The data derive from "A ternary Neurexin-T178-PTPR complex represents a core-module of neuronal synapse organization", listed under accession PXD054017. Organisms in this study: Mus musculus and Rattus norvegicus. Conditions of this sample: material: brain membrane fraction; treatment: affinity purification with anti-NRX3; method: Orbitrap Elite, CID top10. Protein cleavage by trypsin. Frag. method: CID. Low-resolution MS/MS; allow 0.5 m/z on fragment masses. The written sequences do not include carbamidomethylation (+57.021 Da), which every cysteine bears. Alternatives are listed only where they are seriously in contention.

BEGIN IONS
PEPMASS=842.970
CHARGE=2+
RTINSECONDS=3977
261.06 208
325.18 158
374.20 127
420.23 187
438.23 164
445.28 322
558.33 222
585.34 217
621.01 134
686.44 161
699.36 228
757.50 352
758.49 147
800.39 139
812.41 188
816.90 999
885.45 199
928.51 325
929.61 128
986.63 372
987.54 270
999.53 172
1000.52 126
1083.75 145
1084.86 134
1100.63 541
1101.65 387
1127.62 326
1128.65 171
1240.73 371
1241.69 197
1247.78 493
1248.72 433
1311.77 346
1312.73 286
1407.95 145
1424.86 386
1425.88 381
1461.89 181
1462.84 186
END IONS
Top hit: QLT(-h2o)IFNTQAQIAIGGK [likely, 80%]
Observed mass: 1683.925 Da
Fragment ions: 1100.63: y11, 1247.78: y12, 1248.72: y12 iso1, 1101.65: y11 iso1, 1424.86: b13, 1425.88: b13 iso1, 986.63: y10, 1240.73: b11, 757.50: y8, 1311.77: b12, 1127.62: b10, 928.51: b8, 445.28: y5, 1312.73: b12 iso1, 987.54: y10 iso1, 699.36: b6, 558.33: y6, 585.34: b5, 261.06: y3, 885.45: y9, 1241.69: b11 iso1, 420.23: b4-H2O, 999.53: b9, 1128.65: b10 iso1, 438.23: b4, 686.44: y7, 325.18: b3, 758.49: y8 iso1, 800.39: b7, 929.61: b8 iso1, 374.20: y4, 1000.52: b9 iso1